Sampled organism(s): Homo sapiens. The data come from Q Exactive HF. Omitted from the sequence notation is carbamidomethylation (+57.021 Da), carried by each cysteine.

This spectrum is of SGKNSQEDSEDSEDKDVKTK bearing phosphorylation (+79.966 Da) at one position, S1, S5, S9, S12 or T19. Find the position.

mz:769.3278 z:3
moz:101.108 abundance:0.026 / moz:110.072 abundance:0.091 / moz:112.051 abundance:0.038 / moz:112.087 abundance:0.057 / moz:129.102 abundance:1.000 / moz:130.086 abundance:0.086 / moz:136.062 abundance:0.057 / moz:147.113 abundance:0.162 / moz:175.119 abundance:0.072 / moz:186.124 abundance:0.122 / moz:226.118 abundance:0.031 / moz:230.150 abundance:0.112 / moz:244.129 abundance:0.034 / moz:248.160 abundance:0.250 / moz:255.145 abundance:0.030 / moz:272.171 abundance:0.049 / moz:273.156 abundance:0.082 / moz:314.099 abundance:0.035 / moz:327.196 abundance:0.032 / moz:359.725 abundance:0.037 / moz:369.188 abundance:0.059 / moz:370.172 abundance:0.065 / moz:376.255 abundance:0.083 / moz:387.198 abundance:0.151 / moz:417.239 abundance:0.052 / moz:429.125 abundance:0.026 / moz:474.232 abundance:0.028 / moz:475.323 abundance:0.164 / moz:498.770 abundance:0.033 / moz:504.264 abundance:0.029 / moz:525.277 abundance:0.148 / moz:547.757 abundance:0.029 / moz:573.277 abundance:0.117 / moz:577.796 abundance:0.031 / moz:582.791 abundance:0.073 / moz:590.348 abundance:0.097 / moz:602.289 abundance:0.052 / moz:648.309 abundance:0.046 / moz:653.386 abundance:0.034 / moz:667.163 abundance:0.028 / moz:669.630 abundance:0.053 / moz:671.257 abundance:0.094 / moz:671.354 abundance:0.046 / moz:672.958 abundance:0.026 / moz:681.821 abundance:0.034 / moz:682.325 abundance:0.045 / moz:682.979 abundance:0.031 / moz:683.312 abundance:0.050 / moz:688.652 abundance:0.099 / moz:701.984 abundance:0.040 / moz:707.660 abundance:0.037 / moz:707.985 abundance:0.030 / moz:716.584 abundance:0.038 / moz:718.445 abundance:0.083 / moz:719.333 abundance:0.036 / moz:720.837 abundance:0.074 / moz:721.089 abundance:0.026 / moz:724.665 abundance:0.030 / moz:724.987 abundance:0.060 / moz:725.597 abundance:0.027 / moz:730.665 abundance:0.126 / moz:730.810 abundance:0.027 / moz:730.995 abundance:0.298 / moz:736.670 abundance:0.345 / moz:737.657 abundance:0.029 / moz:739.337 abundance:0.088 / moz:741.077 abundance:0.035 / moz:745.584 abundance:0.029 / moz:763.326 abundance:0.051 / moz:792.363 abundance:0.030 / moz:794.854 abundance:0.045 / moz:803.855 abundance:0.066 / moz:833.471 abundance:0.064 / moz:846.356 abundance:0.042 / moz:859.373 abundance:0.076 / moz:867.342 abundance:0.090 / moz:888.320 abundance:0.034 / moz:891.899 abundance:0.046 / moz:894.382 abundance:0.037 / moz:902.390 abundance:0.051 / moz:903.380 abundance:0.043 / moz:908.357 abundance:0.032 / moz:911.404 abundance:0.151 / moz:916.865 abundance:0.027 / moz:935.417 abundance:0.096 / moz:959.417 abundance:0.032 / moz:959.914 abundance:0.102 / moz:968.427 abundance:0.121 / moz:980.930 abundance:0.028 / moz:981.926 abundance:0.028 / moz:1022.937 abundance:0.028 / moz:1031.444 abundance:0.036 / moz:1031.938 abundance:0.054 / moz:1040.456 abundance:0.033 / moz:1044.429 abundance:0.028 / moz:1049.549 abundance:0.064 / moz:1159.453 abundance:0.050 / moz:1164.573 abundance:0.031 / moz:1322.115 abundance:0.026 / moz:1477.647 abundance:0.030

The modification resides on S9; written in full, SGKNSQEDS[+79.9663]EDSEDKDVKTK. On the basis of y9++ at 525.277, y10++ at 582.791 and y9 at 1049.549, the site that fits is S9, not S12. It is S9, and not S5, that fits b5 at 474.232, b6 at 602.289 and b8 at 846.356. Fits S9, not S1: b3 at 273.156, b4 at 387.198 and b6 at 602.289.

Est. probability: 0.99
Marked peaks: imm K at 101.108, y1-H2O at 129.102, y1-NH3 at 130.086, y1 at 147.113, internal GK at 186.124, y2-H2O at 230.150, internal DK at 244.129, y2 at 248.160, b3-H2O at 255.145, b3 at 273.156, y6++ at 359.725, b4-H2O at 369.188, b4-NH3 at 370.172, y3 at 376.255, b4 at 387.198, y7++ at 417.239, b5 at 474.232, y4 at 475.323, y9++ at 525.277, y10++ at 582.791, y5 at 590.348, b6 at 602.289, y12-H3PO4++ at 681.821, y12-H3PO4++ isotope at 682.325, y6 at 718.445, y12++ at 730.810, precursor-H3PO4+++ at 736.670, y13-H3PO4++ at 739.337, precursor-H2O+++ at 763.326, y14-H3PO4++ at 803.855, y7 at 833.471, b8 at 846.356, b16-H3PO4++ at 867.342, y15-NH3++ at 908.357, y16-H3PO4++ at 911.404, y17-H3PO4++ at 968.427, b18-H3PO4++ at 980.930, b19-H3PO4++ at 1031.444, b19-H3PO4++ isotope at 1031.938, b10-H3PO4 at 1044.429, y9 at 1049.549, b11-H3PO4 at 1159.453, y10 at 1164.573